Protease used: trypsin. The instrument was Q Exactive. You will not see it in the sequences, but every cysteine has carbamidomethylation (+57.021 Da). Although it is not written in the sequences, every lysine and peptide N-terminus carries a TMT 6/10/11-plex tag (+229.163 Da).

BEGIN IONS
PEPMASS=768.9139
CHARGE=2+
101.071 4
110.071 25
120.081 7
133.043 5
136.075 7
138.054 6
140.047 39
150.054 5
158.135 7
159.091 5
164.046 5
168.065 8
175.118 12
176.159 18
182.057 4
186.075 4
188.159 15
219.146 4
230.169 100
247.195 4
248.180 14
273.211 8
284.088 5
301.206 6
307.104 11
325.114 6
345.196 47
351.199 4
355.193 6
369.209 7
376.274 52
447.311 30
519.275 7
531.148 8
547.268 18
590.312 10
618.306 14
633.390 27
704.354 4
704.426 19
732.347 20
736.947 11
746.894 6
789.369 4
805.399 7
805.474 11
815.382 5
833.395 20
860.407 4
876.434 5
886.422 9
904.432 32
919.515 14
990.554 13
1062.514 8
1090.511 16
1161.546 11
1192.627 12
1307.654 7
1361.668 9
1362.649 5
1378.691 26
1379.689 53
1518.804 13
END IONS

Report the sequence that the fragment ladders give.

The neutral mass calculated from the precursor m/z 768.9139 and charge 2+ is 1535.813 Da.

With water plus a proton (19.018) as the starting point, the y ladder from the C-terminus reads:
y1 376.274: +357.256 = K(+229.16)
y2 447.311: +71.037 = A
y3 633.390: +186.079 = W
y4 704.426: +71.036 = A
y5 805.474: +101.048 = T
y6 919.515: +114.041 = N
y7 990.554: +71.039 = A
y 1192.627: +202.073 = a mass that would fit A + M, or D + S
Final y -> MH+: 344.19 = D with the terminal +229.16

b ions read from the N-terminal end; the starting point is a proton (1.007):
b1 345.196: +344.189 = D with the terminal +229.16
b 547.268: +202.072 = a mass that would fit A + M, or D + S
b 618.306: +71.038 = A
b 732.347: +114.041 = N
b 833.395: +101.048 = T
b 904.432: +71.037 = A
b 1090.511: +186.079 = W
b 1161.546: +71.035 = A
Taking water and the last b ion from MH+ leaves 357.26 = K(+229.16)

Result: D<202.072>ANTAWAK, incomplete where a mass is shown.

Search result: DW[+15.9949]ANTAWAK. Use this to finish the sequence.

202.072: W[+15.9949], 202.074 by calculation
The peptide's calculated mass is 1535.814 Da.

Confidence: 90%
Interpreted peaks: 159.091 [W immonium]; 230.169 [intact tag]; 345.196 [b1]; 376.274 [y1]; 447.311 [y2]; 519.275 [a2]; 547.268 [b2]; 590.312 [a3]; 618.306 [b3]; 633.390 [y3]; 704.354 [a4]; 704.426 [y4]; 732.347 [b4]; 805.399 [a5]; 805.474 [y5]; 815.382 [b5-H2O]; 833.395 [b5]; 876.434 [a6]; 886.422 [b6-H2O]; 904.432 [b6]; 919.515 [y6]; 990.554 [y7]; 1062.514 [a7]; 1090.511 [b7]; 1161.546 [b8]; 1192.627 [y8]